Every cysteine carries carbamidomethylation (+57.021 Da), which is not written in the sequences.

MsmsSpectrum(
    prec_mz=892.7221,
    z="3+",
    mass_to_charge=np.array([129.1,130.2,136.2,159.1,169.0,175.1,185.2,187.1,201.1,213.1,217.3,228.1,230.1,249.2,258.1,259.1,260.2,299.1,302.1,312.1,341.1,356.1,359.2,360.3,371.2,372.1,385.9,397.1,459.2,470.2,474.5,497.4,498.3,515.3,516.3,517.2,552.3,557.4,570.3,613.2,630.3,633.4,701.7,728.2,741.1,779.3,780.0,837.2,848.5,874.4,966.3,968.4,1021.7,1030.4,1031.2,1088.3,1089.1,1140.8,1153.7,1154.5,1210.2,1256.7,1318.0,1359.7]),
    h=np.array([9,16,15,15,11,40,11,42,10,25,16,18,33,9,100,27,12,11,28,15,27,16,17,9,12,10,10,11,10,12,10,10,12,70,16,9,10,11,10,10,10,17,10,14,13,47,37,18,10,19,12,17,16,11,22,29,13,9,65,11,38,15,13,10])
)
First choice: AWIMDEEEDGEEEGAGGLQDPSRR, probability 0.90
Formula: C109H166N32O45S; Calculated monoisotopic mass: 2675.1406 Da; Precursor mass error: +1.5 ppm; Matched intensity: 44%; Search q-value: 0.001; Neutral mass: 2675.144 Da; Residues the ladder does not order: A1-W2, E7-D9, G10-E13, G14-Q19, P21-R23
Ion assignments: imm. W 159.1 | y(1) 175.1 | a(2) 230.1 | b(2) 258.1 | b(3) 371.2 | y(4)-H2O 497.4 | y(4)-NH3 498.3 | y(4) 515.3 | y(4) isotope 516.3 | y(11)++ 557.4 | y(5) 630.3 | y(15)++ 779.3 | y(16)++ or b(15)-H2O++ 837.2 | y(18)++ 966.3 | y(19)++ 1030.4 | y(20)++ 1088.3 | y(21)++ 1153.7 | y(22)++ 1210.2

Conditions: Source species: Rattus norvegicus. Sample details: material: cortical neuron lysate; time: 7 days in vitro; extract: GST-14-3-3 epsilon pull-down. The digest was prepared with trypsin. The data come from Orbitrap Fusion. Fragment m/z values are accurate only to about 0.5.